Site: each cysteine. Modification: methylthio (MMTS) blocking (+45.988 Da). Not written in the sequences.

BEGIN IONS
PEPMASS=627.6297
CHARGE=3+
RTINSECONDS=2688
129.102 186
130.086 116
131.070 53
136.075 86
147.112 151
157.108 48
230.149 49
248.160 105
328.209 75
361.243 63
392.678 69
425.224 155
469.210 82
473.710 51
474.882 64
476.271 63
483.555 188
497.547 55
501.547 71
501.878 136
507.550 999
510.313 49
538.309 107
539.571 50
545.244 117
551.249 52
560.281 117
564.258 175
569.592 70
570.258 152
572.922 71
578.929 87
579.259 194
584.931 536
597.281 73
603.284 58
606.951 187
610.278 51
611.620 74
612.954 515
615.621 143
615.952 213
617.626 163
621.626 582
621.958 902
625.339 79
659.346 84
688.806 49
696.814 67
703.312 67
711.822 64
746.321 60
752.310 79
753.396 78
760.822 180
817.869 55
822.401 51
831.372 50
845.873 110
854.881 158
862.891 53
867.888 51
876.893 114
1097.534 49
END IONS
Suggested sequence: no confident match
Precursor neutral mass: 1879.867 Da

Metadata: The sample originates from Marchantia polymorpha. The digest was prepared with trypsin. Fragment spectra were generated by HCD and measured on Orbitrap Exploris 480.